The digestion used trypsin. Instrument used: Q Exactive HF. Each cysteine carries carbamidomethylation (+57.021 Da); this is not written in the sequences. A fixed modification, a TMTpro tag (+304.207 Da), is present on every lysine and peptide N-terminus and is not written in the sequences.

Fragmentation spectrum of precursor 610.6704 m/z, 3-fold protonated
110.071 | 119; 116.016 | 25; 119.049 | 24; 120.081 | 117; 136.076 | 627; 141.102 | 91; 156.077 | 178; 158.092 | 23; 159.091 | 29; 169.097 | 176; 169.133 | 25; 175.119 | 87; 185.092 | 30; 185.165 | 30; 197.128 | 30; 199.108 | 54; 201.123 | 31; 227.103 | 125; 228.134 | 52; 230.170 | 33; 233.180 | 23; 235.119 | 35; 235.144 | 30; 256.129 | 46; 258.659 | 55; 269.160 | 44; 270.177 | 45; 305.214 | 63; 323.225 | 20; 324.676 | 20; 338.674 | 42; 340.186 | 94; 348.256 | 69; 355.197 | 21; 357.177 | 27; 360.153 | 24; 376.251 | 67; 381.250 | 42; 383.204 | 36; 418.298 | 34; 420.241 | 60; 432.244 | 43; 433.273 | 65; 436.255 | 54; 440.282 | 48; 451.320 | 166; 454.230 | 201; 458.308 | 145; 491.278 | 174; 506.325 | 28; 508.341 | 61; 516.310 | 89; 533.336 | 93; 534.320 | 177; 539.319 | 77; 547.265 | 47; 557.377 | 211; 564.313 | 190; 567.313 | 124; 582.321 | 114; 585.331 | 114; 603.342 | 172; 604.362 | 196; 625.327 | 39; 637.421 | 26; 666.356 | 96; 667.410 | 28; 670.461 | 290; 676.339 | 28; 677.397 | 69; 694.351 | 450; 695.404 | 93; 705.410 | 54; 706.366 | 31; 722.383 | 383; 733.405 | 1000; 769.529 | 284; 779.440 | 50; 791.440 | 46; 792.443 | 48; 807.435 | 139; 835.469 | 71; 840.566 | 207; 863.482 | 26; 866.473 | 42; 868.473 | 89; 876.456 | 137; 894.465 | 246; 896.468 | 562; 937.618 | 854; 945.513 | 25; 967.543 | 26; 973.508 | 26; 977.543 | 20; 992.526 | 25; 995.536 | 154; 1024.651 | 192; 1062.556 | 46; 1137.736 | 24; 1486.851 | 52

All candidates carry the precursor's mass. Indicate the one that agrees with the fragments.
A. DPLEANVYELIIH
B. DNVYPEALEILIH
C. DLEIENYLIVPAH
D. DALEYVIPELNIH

D

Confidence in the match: secure, 99%
Annotated peaks: 156.077 = y1 | 269.160 = y2 | 383.204 = y3 | 625.327 = y5 | 722.383 = y6 | 835.469 = y7 | 420.241 = b1 | 491.278 = b2 | 604.362 = b3 | 733.405 = b4 | 896.468 = b5 | 995.536 = b6 | 705.410 = a4 | 868.473 = a5 | 967.543 = a6 | 340.186 = IPE internal | 357.177 = ELN internal | 454.230 = PELN internal | 567.313 = PELNI internal | 110.071 = immonium H | 136.076 = immonium Y | 305.214 = whole tag